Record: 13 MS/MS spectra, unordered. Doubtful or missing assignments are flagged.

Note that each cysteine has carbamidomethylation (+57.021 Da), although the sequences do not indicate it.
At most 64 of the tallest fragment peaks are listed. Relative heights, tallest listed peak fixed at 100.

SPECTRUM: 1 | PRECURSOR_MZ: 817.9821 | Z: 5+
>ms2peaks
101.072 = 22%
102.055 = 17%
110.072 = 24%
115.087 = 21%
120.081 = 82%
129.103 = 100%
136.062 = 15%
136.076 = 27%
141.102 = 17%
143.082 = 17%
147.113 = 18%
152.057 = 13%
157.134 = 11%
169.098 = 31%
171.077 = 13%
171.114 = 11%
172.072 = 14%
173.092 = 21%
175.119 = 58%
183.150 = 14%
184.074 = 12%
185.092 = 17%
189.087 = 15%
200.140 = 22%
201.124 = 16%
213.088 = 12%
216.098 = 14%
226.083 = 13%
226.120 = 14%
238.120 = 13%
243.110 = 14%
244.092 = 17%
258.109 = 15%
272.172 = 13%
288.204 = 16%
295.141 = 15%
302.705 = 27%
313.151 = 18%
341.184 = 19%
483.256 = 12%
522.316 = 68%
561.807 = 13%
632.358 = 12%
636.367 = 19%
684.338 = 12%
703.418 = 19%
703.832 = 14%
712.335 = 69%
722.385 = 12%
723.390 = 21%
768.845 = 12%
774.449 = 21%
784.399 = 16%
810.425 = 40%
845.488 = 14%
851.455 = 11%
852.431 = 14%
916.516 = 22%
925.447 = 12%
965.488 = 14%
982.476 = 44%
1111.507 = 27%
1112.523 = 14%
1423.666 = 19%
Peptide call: not identified

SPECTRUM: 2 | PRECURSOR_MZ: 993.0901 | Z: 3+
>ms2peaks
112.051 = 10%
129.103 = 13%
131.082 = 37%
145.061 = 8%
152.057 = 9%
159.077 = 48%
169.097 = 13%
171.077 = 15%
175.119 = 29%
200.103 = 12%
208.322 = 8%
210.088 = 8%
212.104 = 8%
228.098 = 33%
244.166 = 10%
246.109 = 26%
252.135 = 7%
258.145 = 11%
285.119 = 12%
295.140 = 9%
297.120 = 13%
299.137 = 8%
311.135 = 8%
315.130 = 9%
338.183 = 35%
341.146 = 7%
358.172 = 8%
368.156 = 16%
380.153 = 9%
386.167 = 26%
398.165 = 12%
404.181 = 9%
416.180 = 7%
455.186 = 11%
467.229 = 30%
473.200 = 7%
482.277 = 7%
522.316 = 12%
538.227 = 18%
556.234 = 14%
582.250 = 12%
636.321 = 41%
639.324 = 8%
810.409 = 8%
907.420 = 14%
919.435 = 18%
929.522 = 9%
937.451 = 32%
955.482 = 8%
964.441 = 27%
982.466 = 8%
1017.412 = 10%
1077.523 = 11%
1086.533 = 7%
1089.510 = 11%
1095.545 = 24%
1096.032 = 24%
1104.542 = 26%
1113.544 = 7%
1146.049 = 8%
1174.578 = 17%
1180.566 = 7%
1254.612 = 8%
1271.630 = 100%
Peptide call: SASGTST[Phospho]PNSGSS[Phospho]RPATPPLGPVEDEYR
Confidence: outside chance, 25%
Lower-ranked matches: SASGTST[Phospho]PNSGS[Phospho]SRPATPPLGPVEDEYR (outside chance, 25%); SASGTST[Phospho]PNSGSSRPAT[Phospho]PPLGPVEDEYR (outside chance, 10%); SASGTS[Phospho]TPNSGSS[Phospho]RPATPPLGPVEDEYR (outside chance, 5%); none of these (outside chance, 35%)
Peaks accounted for for the leading candidate: [(175.119, "y1"), (338.183, "y2"), (467.229, "y3"), (582.250, "y4"), (907.420, "y7"), (964.441, "y8"), (1077.523, "y9"), (1174.578, "y10"), (1271.630, "y11"), (636.321, "y11(2+)"), (159.077, "b2"), (246.109, "b3"), (404.181, "b5"), (1254.612, "y11-NH3"), (955.482, "y18-H3PO4(2+)"), (1104.542, "y21-H3PO4(2+)"), (228.098, "b3-H2O"), (285.119, "b4-H2O"), (386.167, "b5-H2O"), (473.200, "b6-H2O"), (131.082, "a2"), (145.061, "internal SG"), (169.097, "internal PA"), (212.104, "internal PN"), (299.137, "internal PNS")]

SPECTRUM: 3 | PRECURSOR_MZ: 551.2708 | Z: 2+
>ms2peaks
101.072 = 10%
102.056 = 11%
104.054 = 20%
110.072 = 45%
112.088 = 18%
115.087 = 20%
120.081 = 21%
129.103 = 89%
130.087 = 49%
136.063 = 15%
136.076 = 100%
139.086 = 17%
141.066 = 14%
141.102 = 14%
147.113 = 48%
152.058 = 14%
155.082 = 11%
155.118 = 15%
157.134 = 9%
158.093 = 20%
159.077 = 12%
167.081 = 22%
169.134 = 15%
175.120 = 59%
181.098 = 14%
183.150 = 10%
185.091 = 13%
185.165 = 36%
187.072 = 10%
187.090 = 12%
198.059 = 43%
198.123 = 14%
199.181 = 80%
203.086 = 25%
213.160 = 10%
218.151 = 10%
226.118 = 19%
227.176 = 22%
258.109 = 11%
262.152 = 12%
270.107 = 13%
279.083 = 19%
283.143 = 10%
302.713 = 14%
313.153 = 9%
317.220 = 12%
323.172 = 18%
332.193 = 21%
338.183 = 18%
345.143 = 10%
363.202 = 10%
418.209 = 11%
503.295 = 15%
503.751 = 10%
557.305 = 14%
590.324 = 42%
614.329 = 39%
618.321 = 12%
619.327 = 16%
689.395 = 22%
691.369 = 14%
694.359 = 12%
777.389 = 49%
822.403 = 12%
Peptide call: ILYGGS[Phospho]VNAK
Confidence: secure, 99%
Peaks accounted for: [(147.113, "y1"), (218.151, "y2"), (332.193, "y3"), (227.176, "b2"), (129.103, "y1-H2O"), (130.087, "y1-NH3"), (557.305, "y6-H3PO4"), (614.329, "y7-H3PO4"), (777.389, "y8-H3PO4"), (199.181, "a2"), (136.076, "imm. Y")]

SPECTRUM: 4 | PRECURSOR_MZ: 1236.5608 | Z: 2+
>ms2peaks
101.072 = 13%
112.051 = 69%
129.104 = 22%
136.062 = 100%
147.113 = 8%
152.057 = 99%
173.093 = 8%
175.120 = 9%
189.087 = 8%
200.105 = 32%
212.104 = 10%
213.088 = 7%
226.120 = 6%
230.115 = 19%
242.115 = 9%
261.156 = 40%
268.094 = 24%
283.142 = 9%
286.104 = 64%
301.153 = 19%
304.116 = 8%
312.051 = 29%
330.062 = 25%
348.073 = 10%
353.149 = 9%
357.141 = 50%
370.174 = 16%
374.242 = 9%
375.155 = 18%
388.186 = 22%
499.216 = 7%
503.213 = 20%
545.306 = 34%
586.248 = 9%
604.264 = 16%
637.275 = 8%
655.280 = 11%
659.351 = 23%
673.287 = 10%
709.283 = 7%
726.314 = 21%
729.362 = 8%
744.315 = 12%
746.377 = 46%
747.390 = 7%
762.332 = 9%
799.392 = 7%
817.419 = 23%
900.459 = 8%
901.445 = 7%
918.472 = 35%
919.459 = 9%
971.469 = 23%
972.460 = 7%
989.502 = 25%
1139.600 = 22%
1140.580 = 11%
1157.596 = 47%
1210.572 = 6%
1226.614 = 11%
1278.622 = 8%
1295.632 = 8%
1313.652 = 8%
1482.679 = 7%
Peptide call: unassigned

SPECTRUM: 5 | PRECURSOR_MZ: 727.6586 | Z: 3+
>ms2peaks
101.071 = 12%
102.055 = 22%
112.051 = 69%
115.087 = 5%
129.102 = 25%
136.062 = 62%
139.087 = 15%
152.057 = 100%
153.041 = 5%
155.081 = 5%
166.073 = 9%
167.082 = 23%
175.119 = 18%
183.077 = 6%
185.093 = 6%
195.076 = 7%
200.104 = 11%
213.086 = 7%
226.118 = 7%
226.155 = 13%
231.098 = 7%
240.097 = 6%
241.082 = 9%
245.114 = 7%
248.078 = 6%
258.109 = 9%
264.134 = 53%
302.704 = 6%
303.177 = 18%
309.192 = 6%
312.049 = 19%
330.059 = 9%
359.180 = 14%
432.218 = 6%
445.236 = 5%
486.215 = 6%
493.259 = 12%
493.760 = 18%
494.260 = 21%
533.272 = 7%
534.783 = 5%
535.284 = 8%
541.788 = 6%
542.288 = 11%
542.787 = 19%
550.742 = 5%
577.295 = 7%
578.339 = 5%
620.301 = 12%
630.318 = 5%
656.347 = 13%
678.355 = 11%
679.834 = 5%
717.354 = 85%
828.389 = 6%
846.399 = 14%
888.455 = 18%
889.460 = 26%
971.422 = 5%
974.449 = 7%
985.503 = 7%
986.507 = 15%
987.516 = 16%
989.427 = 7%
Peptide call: ETT[Phospho]PKPTATEAQEPSTEQR
Confidence: favoured, 65%
Lower-ranked matches: ETTPKPT[Phospho]ATEAQEPSTEQR (outside chance, 20%); ETTPKPTAT[Phospho]EAQEPSTEQR (outside chance, 15%)
Peaks accounted for for the leading candidate: [(175.119, "y1"), (303.177, "y2"), (432.218, "y3"), (533.272, "y4"), (620.301, "y5"), (717.354, "y6"), (359.180, "y6(2+)"), (846.399, "y7"), (974.449, "y8"), (231.098, "b2"), (828.389, "y7-H2O"), (213.086, "b2-H2O"), (989.427, "b9-H2O"), (102.055, "a1"), (101.071, "imm. Q")]

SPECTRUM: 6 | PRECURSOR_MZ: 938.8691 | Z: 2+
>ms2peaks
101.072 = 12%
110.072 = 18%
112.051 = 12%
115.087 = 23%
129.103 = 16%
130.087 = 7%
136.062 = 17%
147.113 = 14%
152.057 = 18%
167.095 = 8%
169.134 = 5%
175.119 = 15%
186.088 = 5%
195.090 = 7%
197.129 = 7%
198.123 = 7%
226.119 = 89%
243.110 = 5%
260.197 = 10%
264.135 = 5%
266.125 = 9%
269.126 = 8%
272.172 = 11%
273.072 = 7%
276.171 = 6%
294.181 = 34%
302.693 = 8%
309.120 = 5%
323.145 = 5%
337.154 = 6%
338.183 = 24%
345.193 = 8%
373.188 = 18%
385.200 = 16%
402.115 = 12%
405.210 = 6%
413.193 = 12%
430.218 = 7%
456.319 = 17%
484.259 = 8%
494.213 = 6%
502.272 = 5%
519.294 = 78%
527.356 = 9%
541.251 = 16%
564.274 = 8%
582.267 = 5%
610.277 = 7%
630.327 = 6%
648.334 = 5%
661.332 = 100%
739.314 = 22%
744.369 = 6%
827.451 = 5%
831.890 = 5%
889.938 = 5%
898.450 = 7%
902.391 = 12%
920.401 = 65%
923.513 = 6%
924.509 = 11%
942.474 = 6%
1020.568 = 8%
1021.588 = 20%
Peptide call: FAGHQS[Phospho]EPTT[Phospho]PPEYR
Confidence: probable, 90%
Lower-ranked matches: FAGHQS[Phospho]EPT[Phospho]TPPEYR (outside chance, 10%)
Peaks accounted for for the leading candidate: [(175.119, "y1"), (338.183, "y2"), (564.274, "y4"), (661.332, "y5"), (413.193, "b4"), (541.251, "b5"), (744.369, "y6-H3PO4"), (942.474, "y8-H3PO4"), (610.277, "b6-H3PO4"), (739.314, "b7-H3PO4"), (385.200, "a4"), (266.125, "internal AGH"), (323.145, "internal GHQ"), (101.072, "imm. Q"), (110.072, "imm. H")]

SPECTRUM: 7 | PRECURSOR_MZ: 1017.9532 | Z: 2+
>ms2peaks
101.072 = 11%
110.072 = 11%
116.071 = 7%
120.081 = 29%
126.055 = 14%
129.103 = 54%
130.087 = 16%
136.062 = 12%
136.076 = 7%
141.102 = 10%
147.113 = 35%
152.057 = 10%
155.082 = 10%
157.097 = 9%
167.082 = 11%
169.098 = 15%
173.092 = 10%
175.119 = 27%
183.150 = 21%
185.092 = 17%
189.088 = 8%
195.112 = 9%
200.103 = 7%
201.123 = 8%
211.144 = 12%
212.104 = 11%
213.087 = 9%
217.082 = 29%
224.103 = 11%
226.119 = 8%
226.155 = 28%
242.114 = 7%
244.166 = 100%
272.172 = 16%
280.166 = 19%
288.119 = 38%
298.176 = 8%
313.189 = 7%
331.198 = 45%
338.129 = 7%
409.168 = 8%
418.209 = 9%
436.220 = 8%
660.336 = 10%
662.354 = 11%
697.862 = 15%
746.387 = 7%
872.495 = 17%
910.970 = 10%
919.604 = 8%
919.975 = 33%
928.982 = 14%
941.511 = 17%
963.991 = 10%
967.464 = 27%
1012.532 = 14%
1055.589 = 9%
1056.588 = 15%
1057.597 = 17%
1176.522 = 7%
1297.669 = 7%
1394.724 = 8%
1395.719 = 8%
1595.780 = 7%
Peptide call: SEAIAS[Phospho]SRNS[Phospho]PLSMLSPK
Confidence: uncertain, 55%
Lower-ranked matches: SEAIASS[Phospho]RNS[Phospho]PLSMLSPK (outside chance, 35%); SEAIAS[Phospho]S[Phospho]RNSPLSMLSPK (outside chance, 5%)
Peaks accounted for for the leading candidate: [(147.113, "y1"), (244.166, "y2"), (331.198, "y3"), (662.354, "y6"), (872.495, "y8"), (217.082, "b2"), (288.119, "b3"), (129.103, "y1-H2O"), (130.087, "y1-NH3"), (226.155, "y2-H2O"), (313.189, "y3-H2O"), (941.511, "y9-H3PO4"), (189.088, "a2"), (280.166, "internal PLS-H2O"), (298.176, "internal PLS")]

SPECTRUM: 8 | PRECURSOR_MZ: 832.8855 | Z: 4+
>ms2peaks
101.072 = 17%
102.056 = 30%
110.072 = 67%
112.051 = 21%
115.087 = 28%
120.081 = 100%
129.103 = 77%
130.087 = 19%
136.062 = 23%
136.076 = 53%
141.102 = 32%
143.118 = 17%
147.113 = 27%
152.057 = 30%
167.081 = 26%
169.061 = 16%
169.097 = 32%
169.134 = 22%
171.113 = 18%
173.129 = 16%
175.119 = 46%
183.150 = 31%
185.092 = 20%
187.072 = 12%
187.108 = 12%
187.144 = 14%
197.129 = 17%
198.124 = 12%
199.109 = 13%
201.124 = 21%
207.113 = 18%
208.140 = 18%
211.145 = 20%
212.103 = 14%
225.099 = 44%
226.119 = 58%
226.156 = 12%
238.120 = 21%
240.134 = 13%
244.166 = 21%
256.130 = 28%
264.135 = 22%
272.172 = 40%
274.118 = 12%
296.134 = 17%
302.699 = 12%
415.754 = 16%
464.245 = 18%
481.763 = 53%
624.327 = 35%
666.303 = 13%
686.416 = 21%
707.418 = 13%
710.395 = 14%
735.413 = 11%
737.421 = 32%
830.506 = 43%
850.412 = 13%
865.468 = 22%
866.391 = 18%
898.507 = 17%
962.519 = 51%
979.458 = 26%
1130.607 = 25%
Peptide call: no confident match

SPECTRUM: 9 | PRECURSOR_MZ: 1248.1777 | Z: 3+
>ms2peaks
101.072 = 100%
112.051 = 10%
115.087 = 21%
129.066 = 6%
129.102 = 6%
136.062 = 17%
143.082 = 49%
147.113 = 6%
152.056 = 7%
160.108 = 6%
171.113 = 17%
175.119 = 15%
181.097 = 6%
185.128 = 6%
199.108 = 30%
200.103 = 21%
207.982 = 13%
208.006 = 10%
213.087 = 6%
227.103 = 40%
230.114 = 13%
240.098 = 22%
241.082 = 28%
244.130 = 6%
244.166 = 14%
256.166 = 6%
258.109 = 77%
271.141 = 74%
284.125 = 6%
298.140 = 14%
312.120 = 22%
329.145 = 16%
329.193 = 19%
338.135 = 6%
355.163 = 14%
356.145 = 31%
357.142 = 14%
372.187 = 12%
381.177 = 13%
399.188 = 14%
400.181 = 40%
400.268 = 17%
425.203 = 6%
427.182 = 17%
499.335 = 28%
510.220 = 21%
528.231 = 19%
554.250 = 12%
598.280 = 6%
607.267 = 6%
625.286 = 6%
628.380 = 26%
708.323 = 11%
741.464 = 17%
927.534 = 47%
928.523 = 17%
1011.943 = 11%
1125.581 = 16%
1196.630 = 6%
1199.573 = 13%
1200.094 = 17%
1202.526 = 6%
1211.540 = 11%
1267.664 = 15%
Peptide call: no reliable match

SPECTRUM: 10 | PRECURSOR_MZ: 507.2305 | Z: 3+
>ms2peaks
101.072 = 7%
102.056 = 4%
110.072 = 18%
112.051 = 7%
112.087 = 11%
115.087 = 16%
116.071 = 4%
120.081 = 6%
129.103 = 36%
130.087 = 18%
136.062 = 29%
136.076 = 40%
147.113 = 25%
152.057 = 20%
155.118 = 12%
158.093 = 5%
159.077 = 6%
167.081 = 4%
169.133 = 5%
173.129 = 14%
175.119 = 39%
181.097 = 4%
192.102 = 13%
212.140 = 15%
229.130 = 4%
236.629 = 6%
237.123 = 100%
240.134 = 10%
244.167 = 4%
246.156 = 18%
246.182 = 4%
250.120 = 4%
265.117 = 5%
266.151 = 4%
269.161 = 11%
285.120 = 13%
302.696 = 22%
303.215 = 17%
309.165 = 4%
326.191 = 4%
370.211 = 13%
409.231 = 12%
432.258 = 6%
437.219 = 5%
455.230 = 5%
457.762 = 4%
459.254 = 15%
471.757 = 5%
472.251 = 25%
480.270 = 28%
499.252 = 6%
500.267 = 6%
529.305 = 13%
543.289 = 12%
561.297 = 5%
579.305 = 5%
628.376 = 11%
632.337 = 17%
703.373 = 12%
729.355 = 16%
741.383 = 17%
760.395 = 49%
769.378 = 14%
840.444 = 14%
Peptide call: TYTGGS[Phospho]IGAAEEKR
Confidence: probable, 90%
Lower-ranked matches: TYT[Phospho]GGSIGAAEEKR (outside chance, 5%)
Peaks accounted for for the leading candidate: [(175.119, "y1"), (303.215, "y2"), (432.258, "y3"), (561.297, "y4"), (632.337, "y5"), (703.373, "y6"), (760.395, "y7"), (265.117, "b2"), (158.093, "y1-NH3"), (543.289, "y4-H2O"), (471.757, "y9-H3PO4(2+)"), (500.267, "y10-H3PO4(2+)"), (579.305, "y12-H3PO4(2+)"), (237.123, "a2"), (102.056, "imm. E"), (112.087, "imm. R-NH3"), (136.076, "imm. Y")]

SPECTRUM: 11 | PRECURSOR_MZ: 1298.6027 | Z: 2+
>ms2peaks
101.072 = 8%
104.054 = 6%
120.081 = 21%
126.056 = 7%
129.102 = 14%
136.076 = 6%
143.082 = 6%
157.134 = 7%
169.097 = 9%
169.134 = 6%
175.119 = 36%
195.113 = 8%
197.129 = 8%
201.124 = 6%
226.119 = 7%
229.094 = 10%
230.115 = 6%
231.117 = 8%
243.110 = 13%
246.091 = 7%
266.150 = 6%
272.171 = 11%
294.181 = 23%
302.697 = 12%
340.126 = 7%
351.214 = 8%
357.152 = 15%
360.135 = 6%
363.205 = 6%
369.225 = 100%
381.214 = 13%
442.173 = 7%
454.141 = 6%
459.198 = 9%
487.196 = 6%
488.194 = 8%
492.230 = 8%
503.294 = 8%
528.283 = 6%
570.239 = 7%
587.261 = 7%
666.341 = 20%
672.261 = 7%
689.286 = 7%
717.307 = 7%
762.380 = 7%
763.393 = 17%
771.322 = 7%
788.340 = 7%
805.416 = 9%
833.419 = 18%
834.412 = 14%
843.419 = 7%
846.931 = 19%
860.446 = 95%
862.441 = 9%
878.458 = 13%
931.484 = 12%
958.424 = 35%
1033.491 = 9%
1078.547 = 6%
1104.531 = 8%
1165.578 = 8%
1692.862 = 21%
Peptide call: not identified

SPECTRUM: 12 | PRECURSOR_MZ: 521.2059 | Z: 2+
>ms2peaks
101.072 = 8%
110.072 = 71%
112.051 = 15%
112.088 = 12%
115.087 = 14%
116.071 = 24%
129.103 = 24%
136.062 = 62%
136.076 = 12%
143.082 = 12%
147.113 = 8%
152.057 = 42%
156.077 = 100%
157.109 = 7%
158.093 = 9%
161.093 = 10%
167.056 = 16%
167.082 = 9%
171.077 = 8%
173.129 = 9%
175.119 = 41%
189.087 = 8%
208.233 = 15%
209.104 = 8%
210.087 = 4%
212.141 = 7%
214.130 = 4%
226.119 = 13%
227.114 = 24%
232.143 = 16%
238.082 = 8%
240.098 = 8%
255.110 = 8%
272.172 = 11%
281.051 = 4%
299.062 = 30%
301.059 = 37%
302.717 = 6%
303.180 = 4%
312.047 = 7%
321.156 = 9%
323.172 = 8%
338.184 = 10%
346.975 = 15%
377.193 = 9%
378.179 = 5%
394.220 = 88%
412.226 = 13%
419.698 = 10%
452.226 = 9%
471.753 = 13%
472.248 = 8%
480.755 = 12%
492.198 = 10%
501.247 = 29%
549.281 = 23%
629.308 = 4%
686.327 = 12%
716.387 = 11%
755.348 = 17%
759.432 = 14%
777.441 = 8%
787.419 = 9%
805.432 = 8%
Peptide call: STS[Phospho]GQYYR
Confidence: probable, 95%
Peaks accounted for: [(175.119, "y1"), (338.184, "y2"), (501.247, "y3"), (629.308, "y4"), (686.327, "y5"), (189.087, "b2"), (157.109, "y1-H2O"), (158.093, "y1-NH3"), (321.156, "y2-NH3"), (755.348, "y6-H3PO4"), (378.179, "y6-H3PO4(2+)"), (171.077, "b2-H2O"), (161.093, "a2"), (101.072, "imm. Q"), (112.088, "imm. R-NH3"), (136.076, "imm. Y")]

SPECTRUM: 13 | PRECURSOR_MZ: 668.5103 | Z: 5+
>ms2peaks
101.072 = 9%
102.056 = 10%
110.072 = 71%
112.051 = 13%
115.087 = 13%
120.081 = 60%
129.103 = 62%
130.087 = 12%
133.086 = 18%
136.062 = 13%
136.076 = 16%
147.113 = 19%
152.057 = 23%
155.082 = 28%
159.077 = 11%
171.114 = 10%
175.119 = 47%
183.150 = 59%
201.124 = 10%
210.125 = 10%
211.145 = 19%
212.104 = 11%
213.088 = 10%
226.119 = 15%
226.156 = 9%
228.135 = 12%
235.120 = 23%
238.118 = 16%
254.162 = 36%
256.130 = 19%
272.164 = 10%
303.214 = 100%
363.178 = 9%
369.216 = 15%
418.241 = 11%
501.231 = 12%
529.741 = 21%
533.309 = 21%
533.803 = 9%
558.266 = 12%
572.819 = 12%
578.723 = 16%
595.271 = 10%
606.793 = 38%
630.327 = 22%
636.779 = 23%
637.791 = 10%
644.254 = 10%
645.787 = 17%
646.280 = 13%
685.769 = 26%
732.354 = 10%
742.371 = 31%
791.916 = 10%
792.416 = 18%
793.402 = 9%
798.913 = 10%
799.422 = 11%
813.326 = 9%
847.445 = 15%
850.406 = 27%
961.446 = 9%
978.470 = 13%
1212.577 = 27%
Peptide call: no reliable match

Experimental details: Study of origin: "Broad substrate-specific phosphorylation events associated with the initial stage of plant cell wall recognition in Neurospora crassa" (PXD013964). Taxon: Neurospora crassa. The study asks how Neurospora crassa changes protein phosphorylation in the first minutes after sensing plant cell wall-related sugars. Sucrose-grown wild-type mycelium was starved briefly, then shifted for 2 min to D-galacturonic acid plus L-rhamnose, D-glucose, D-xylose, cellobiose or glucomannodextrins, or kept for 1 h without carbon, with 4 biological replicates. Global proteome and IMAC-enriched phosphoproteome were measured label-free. The instrument used was Q Exactive.